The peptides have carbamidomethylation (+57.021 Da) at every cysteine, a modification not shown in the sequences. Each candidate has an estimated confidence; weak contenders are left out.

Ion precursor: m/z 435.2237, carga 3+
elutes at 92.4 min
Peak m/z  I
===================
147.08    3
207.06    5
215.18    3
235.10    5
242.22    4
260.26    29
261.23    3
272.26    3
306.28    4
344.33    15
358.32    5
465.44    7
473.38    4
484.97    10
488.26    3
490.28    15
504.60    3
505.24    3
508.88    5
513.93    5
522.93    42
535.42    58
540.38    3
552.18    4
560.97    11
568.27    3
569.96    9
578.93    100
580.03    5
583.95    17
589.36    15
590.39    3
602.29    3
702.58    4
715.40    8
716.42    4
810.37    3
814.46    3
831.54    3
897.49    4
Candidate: FSTHELVDDLK
Confidence: 0.99
Mods: none
Monoisotopic mass: 1302.6456 Da
Backbone bonds with an ion: 10 of 10
From protein: UDP-N-acetylmuramate:L-alanyl-gamma-D-glutamyl-meso-diaminopimelate ligase (B9G79_09325, A0A1Z3N8F0)
Location: 410-420
Assigned peaks: y10^2 at 578.93, y9^2 at 535.42, b9^2 at 522.93, y2 at 260.26, y5 at 589.36, y4 at 490.28, y8^2 at 484.97, y10-H2O^2 at 569.96, b6 at 715.40, b8^2 at 465.44, b2 at 235.10, y6 at 702.58, y2-H2O at 242.22, b6+i at 716.42, b7 at 814.46, b5 at 602.29, y5+i at 590.39, y7 at 831.54, y1 at 147.08

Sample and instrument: Recorded for this sample: organism: Bdellovibrio bacteriovorus; material: cells; extract: sucrose gradient top fraction (soluble cytosolic proteins); method: LTQ Orbitrap Velos, CID, 120 min stepped gradient. Digested with trypsin. MS2 fragmentation method: CID. Expect fragment mass errors of up to 0.5 m/z.